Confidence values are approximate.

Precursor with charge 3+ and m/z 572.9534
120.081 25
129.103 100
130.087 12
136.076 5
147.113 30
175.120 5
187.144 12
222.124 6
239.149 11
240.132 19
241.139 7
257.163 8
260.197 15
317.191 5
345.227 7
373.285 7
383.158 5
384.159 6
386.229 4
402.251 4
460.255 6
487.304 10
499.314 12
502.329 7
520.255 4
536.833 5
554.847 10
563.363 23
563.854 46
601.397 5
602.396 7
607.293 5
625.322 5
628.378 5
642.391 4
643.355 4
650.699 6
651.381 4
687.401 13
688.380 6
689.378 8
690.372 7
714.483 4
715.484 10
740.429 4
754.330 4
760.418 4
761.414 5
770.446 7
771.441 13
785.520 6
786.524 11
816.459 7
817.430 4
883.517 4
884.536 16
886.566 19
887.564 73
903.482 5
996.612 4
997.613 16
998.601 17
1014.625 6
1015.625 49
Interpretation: DHVSVSEFEGQEILK, probability 0.99
Mods: none; Formula: C75H117N19O27; Theoretical neutral mass: 1715.8366 Da; Explained intensity: 31%; Backbone bonds with an ion: 7 of 14; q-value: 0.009; Precursor neutral mass: 1715.838 Da; Order taken from the database: D1-E7, G10-Q11
Interpreted peaks:
- F immonium, 120.08
- y_1-H2O, 129.10
- y_1-NH3, 130.09
- y_1, 147.11
- y_3^2, 187.14
- y_2, 260.20
- y_3, 373.29
- y_4, 502.33
- b_5-H2O, 520.26
- b_6-H2O, 607.29
- y_6, 687.40
- b_7, 754.33
- y_7, 816.46

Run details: Proteins were cut into peptides with trypsin. The spectra come from LTQ Orbitrap Elite, and fragmentation was by HCD.